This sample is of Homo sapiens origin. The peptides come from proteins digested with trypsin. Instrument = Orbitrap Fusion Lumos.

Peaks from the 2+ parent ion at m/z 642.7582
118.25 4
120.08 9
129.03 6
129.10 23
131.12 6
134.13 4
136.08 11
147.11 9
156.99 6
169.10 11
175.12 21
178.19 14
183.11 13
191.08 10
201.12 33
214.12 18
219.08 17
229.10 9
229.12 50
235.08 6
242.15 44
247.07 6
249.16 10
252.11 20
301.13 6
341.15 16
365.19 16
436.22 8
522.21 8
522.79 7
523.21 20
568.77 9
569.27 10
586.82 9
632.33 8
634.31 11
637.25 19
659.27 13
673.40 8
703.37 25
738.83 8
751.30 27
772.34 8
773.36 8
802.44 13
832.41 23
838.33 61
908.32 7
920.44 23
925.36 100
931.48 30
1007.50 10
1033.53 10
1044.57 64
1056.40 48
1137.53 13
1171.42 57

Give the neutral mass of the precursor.
M = (m/z − 1.00728) × 2 = 1283.502 Da.

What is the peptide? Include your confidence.
IDMSSNNGC[Carbamidomethyl]MR - high

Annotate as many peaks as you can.
925.36: y8, 838.33: y7, 1171.42: y10, 229.12: b2, 1056.40: y9, 201.12: a2, 751.30: y6, 175.12: y1, 523.21: y4, 637.25: y5, 219.08: internal-MS, 191.08: internal-MS-28, 908.32: y8-17, 247.07: internal-DM

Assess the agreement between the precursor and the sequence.
The error is -3.0 ppm, given a calculated m/z of 642.7601.

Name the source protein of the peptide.
Bifunctional glutamate/proline--tRNA ligase (EPRS1, P07814), residues 342 to 352.

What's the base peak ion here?
Peak at m/z 925.36, assigned y8: the last 8 residues (SSNNGCMR), charge 1+.

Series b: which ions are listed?
b2.